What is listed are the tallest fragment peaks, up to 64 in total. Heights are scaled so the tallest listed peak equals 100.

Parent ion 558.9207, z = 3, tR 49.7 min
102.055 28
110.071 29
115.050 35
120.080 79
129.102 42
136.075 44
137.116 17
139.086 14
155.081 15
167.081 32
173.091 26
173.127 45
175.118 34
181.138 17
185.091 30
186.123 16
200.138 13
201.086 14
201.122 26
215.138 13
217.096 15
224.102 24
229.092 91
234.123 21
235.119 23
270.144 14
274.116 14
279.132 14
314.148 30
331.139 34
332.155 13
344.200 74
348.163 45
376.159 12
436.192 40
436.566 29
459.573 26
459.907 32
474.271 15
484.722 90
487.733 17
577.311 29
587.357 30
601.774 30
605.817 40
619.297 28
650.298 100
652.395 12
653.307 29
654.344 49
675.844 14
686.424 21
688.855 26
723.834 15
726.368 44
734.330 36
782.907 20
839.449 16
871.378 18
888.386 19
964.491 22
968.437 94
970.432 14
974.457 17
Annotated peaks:
mz,ion
175.118,y1
619.297,y5
734.330,y6
871.378,y7
436.192,y7^2
968.437,y8
484.722,y8^2
601.774,y10^2
650.298,y11^2
723.834,y12^2
115.050,b2
229.092,b3
376.159,b4
348.163,a4
102.055,imm E
110.071,imm H
120.080,imm F
Suggested sequence: GGNFPSFPHDEVTDR (confidence 99%)
Formula: C73H103N21O25
Calculated monoisotopic mass: 1673.7434 Da
Error: -1.9 ppm
Protein match: Zinc finger transcription factor Trps1 (TRPS1, Q9UHF7)
Position in protein: 94-108
Taxon: Homo sapiens

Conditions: Organism of origin: Homo sapiens. Sample conditions: extract: whole proteome; method: triplex SILAC (light/medium/heavy), basic reversed-phase fractionation, Q Exactive; silac mix: light lenalidomide 1 uM, medium lenalidomide 10 uM, heavy DMSO; fraction: 21. Digestion was done with trypsin. The spectra were recorded with HCD fragmentation.